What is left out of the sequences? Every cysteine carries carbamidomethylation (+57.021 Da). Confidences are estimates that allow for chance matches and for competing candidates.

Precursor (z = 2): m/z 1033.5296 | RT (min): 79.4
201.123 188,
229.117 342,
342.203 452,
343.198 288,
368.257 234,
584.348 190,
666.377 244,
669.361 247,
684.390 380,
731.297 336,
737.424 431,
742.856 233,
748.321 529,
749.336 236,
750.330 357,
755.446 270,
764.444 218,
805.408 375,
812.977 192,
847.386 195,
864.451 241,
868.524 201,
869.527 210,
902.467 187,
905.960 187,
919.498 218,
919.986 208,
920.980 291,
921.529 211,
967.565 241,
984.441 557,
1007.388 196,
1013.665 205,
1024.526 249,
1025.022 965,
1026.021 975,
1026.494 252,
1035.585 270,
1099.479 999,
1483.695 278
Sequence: DLLLQTALVDHVACMRPN
Certainty: 99%
Matched intensity: 54% | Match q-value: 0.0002 | Measured neutral mass: 2065.045 Da | Order not shown by the fragments: D1-L2, L4-Q5, A7-L8, A13-N18
Peaks accounted for: 201.123 -> a2+ | 229.117 -> b2+ | 342.203 -> b3+ | 343.198 -> int LQT | 666.377 -> b6-H2O+ | 684.390 -> b6+ | 731.297 -> y6-NH3+ | 737.424 -> b7-H2O+ | 748.321 -> y6+ | 847.386 -> y7+ | 868.524 -> b8+ | 869.527 -> b8+ 13C | 967.565 -> b9+ | 984.441 -> y8+ | 1024.526 -> prec-H2O++ | 1025.022 -> prec-NH3++ | 1099.479 -> y9+ | 1483.695 -> y13+

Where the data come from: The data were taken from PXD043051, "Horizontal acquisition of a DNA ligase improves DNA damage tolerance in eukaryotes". Sample source (organism): Adineta vaga. Recorded for this sample: material: whole animal soluble protein extract. Digestion enzyme: trypsin. Mass spectrometer: timsTOF Pro.